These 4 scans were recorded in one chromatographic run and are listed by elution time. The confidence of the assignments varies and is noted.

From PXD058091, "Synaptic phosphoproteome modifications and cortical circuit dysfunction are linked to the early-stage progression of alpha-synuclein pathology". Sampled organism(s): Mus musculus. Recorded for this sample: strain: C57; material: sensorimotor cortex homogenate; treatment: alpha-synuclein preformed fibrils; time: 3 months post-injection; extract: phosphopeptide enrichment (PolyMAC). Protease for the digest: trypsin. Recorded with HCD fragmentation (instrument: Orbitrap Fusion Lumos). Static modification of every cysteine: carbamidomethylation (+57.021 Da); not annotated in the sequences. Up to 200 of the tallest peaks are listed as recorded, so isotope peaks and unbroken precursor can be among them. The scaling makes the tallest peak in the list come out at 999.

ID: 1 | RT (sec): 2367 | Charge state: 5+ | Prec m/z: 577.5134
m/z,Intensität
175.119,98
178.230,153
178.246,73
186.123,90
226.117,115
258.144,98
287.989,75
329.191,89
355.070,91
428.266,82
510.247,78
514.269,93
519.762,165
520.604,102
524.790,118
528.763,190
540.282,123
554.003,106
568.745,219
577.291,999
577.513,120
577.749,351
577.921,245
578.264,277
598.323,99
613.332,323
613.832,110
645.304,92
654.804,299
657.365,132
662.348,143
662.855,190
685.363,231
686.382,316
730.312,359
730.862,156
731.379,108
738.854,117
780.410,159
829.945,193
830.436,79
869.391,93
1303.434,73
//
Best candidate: RATVQGAQHVFQHVVPQEGKPVTNQK
Probability: 90%
PTMs: none | Monoisotopic mass: 2882.5264 Da | Mass error: +1.5 ppm | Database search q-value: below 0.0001
Annotated peaks: 258.144 = y2-NH3; 329.191 = b3; 428.266 = b4; 520.604 = b14+++; 524.790 = b10++; 577.513 = precursor^5; 598.323 = b11++; 613.332 = b6; 662.348 = b12++; 662.855 = y12++; 686.382 = y6; 780.410 = b14++; 829.945 = b15++

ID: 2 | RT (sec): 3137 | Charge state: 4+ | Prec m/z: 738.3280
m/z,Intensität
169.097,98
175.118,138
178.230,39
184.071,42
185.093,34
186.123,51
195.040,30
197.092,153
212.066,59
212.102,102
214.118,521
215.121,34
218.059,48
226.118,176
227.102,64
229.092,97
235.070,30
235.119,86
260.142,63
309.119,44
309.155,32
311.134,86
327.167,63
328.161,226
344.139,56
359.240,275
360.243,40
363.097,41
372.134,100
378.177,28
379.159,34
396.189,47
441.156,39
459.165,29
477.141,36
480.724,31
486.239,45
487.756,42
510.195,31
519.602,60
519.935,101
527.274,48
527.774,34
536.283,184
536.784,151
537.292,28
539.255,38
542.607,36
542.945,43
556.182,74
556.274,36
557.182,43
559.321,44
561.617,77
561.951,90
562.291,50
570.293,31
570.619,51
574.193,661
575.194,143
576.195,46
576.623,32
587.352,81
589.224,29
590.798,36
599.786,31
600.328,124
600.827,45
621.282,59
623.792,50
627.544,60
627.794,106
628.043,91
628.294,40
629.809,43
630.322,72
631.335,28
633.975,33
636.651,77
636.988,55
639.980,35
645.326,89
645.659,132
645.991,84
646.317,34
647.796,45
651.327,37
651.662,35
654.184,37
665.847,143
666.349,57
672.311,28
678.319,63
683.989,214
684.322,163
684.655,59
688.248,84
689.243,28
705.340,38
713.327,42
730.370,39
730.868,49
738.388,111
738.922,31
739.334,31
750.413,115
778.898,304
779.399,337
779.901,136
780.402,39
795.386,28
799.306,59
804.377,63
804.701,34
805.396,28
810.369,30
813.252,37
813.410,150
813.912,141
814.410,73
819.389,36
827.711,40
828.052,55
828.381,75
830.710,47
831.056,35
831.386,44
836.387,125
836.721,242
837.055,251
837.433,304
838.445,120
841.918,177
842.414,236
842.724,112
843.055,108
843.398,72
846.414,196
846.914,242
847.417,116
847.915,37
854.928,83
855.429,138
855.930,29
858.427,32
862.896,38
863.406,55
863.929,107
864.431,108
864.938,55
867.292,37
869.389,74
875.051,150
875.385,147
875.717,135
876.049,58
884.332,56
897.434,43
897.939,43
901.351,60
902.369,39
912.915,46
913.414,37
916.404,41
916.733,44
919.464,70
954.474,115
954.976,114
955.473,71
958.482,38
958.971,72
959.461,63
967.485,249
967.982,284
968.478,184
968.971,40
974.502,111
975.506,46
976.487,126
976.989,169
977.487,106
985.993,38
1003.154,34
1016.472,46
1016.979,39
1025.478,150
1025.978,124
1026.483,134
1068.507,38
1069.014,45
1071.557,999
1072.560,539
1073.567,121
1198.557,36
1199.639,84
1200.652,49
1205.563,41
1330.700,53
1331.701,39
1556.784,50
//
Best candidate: VNNPGGCSDPQTS[Phospho]PEMKPHSYLDAIR
Probability: 98%
PTMs: phosphorylation on S13 | Monoisotopic mass: 2949.2787 Da | Mass error: +1.4 ppm
Annotated peaks: 175.118 = y1; 186.123 = a2; 197.092 = b2-NH3; 212.102 = internal-NP; 214.118 = b2; 215.121 = b2 M+1; 218.059 = internal-GC; 226.118 = internal-PQ; 227.102 = internal-PE; 229.092 = internal-NN; 235.119 = internal-PH; 260.142 = internal-MK; 309.155 = internal-PQT-H2O; 311.134 = b3-NH3; 327.167 = internal-PQT; 328.161 = b3; 359.240 = y3; 360.243 = y3 M+1; 363.097 = internal-CSD; 372.134 = internal-PGGC; 459.165 = internal-PGGCS; 486.239 = internal-PEMK; 487.756 = y8++; 519.602 = y13+++; 519.935 = y13+++ M+1; 527.274 = y9-H2O++; 527.774 = y9-H2O++ M+1; 536.283 = y9++; 536.784 = y9++ M+1; 539.255 = b6; 574.193 = internal-PGGCSD; 575.194 = internal-PGGCSD M+1; 576.195 = internal-PGGCSD M+2; 587.352 = y5; 600.328 = y10++; 600.827 = y10++ M+1; 665.847 = y11++; 666.349 = y11++ M+1; 683.989 = y17+++; 684.322 = y17+++ M+1; 684.655 = y17+++ M+2; 713.327 = internal-PHSYLD; 730.370 = y12++; 730.868 = y12++ M+1; 750.413 = y6; 778.898 = y13++; 779.399 = y13++ M+1; 779.901 = y13++ M+2; 780.402 = y13++ M+3; 813.410 = y14-H3PO4++; 813.912 = y14-H3PO4++ M+1; 814.410 = y14-H3PO4++ M+2; 837.433 = y7; 838.445 = y7 M+1; 863.929 = y15-H3PO4++; 864.431 = y15-H3PO4++ M+1; 864.938 = y15-H3PO4++ M+2; 875.051 = y23+++; 875.385 = y23+++ M+1; 875.717 = y23+++ M+2; 876.049 = y23+++ M+3; 884.332 = b9-NH3; 901.351 = b9; 912.915 = y15++; 913.414 = y15++ M+1; 974.502 = y8; 975.506 = y8 M+1; 976.487 = y17-H3PO4++; 976.989 = y17-H3PO4++ M+1; 977.487 = y17-H3PO4++ M+2; 1016.472 = y17-H2O++; 1016.979 = y17-H2O++ M+1; 1025.478 = y17++; 1025.978 = y17++ M+1; 1026.483 = y17++ M+2; 1071.557 = y9; 1072.560 = y9 M+1; 1073.567 = y9 M+2; 1199.639 = y10; 1200.652 = y10 M+1; 1330.700 = y11; 1331.701 = y11 M+1; 1556.784 = y13

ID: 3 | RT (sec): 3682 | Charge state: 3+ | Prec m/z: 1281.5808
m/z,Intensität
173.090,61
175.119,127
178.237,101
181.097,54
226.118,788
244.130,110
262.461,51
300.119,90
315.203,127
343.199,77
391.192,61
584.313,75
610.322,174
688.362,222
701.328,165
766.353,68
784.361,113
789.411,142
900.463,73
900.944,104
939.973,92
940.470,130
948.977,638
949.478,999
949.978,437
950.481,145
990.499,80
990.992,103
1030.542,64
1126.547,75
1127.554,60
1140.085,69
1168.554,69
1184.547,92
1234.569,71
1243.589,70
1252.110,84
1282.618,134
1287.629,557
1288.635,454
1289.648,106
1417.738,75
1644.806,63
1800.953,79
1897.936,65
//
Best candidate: ATAVPDSLCKT[Phospho]PEDIST[Phospho]PPEGTKPCLQTPVTSER
Probability: 45%
Also possible: ATAVPDS[Phospho]LCKTPEDIST[Phospho]PPEGTKPCLQTPVTSER (confidence 20%); ATAVPDSLCKTPEDIS[Phospho]T[Phospho]PPEGTKPCLQTPVTSER (confidence 10%); ATAVPDSLCKT[Phospho]PEDIS[Phospho]TPPEGTKPCLQTPVTSER (confidence 5%); another sequence or form (confidence 20%)
Annotated peaks, taking the likeliest candidate: 173.090 = b2; 175.119 = y1; 226.118 = b3-H2O; 244.130 = b3; 300.119 = internal-PDS; 315.203 = a4; 343.199 = b4; 391.192 = y3; 610.322 = internal-PPEGTK; 688.362 = y6; 701.328 = internal-PDSLCK; 789.411 = y7; 900.463 = y16++; 939.973 = y17-H2O++; 940.470 = y17-NH3++; 948.977 = y17++; 949.478 = y17++ M+1; 949.978 = y17++ M+2; 950.481 = y17++ M+3; 990.499 = y18-H3PO4++; 1030.542 = y9; 1126.547 = b11-H3PO4; 1127.554 = b11-H3PO4 M+1; 1287.629 = y11; 1288.635 = y11 M+1; 1289.648 = y11 M+2

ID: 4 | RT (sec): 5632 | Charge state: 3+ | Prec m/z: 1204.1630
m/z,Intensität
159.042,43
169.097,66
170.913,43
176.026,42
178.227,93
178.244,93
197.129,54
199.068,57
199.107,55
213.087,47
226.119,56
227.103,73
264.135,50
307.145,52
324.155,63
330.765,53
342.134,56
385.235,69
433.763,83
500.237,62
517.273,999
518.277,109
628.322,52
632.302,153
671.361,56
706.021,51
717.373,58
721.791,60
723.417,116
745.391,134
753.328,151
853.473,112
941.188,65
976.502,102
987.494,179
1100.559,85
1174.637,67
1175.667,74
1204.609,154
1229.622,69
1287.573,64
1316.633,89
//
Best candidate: APS[Phospho]S[Phospho]DLDTDAEGDDFELLDQSELNQLDPASSR
Probability: 30%
Also possible: APSS[Phospho]DLDT[Phospho]DAEGDDFELLDQSELNQLDPASSR (confidence 15%); APS[Phospho]SDLDT[Phospho]DAEGDDFELLDQSELNQLDPASSR (confidence 15%); APSS[Phospho]DLDTDAEGDDFELLDQS[Phospho]ELNQLDPASSR (confidence 15%); another sequence or form (confidence 25%)
Annotated peaks, taking the likeliest candidate: 169.097 = b2; 213.087 = internal-DP; 500.237 = y5-NH3; 517.273 = y5; 518.277 = y5 M+1; 632.302 = y6; 745.391 = y7; 987.494 = y9; 1100.559 = y10; 1229.622 = y11; 1316.633 = y12